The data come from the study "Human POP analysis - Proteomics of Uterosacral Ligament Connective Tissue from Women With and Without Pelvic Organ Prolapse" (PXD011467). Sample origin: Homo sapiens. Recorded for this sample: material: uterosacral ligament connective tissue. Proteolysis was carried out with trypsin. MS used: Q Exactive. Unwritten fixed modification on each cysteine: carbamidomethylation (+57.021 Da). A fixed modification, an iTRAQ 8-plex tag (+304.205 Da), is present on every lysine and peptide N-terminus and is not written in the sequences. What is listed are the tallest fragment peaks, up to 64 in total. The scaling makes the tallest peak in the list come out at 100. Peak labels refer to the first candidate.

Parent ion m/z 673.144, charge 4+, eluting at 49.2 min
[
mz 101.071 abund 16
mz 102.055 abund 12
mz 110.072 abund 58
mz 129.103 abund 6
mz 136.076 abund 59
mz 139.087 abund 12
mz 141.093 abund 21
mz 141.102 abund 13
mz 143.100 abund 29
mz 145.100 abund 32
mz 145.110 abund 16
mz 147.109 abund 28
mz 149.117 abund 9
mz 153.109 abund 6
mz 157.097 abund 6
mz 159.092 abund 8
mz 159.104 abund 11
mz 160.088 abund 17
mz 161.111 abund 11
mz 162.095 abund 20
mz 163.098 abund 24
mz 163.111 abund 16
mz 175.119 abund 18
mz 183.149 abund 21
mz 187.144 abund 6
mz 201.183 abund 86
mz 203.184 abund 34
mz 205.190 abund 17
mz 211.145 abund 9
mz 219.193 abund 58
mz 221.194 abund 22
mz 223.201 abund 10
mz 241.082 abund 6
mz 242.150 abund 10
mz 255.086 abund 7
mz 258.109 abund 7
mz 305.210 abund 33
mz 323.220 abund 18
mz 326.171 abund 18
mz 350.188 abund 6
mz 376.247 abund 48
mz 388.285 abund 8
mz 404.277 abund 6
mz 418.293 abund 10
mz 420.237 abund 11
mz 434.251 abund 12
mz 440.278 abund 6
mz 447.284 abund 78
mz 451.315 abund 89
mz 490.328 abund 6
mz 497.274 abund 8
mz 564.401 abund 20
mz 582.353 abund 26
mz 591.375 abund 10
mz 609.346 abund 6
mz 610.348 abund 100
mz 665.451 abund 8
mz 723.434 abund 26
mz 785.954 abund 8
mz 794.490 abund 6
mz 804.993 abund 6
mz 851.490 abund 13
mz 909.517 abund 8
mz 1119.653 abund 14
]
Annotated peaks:
ion	m/z
y1 +K	451.315
y2 +L	564.401
y3 +T	665.451
y4 +E	794.490
y5 +D	909.517
y7 +PL	1119.653
y9²⁺ +GK	804.993
b1 +A	376.247
b2 +A	447.284
b3 +Y	610.348
b4 +L	723.434
b5 +Q	851.490
b9²⁺	785.954
a3	582.353
int. PLD	326.171
int. TGK	591.375
imm(Q)	101.071
imm(E)	102.055
imm(Y)	136.076
cleaved tag	305.210
Interpretation: AAYLQETGKPLDETLK (firm)
Mods: only the fixed ones
Monoisotopic mass: 2688.5466 Da
Bond coverage: 12 of 15
Protein match: Annexin A1 (ANXA1, P04083)
Location: 82-97
Stretches of unproven order: E6-T7, G8-K9, P10-L11